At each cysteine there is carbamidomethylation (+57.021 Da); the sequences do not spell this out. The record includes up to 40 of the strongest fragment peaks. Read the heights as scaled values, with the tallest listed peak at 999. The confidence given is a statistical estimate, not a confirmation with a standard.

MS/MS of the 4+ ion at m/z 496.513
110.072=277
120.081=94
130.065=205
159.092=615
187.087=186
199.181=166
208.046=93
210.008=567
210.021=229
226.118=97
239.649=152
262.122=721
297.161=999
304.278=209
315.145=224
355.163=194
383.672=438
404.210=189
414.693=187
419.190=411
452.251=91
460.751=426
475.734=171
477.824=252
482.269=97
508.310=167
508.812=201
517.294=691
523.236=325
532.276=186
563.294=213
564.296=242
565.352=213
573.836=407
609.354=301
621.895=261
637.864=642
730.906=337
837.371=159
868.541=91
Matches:
1. HRNDWGALILVDDRFR - 99%
Formula: C88H135N29O24; Calculated monoisotopic mass: 1982.0235 Da; Explained intensity: 68%; Cleavages seen: 9 of 15; Source protein: Fanconi anemia group J protein (BRIP1, Q9BX63); Species: Homo sapiens; Precursor neutral mass: 1982.023 Da; Residues the ladder does not order: H1-D4, V11-D12, R14-R16
Ions assigned: {"y3++": 239.649, "y4++": 297.161, "y6++": 404.210, "y7++": 460.751, "y8++": 517.294, "y9++": 573.836, "y10++": 609.354, "y11++": 637.864, "y12++": 730.906, "b4": 523.236, "b4++": 262.122, "b5++": 355.163, "b6++": 383.672, "b7": 837.371, "b7++": 419.190, "b8++": 475.734, "b9++": 532.276, "internal WGA": 315.145, "imm. H": 110.072, "imm. F": 120.081, "imm. W": 159.092}

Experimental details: The sample was taken from Homo sapiens. Sample details: strain: U2OS; material: cells; method: Q Exactive HF; fraction: F6. Digested with trypsin. The fragments were produced by HCD.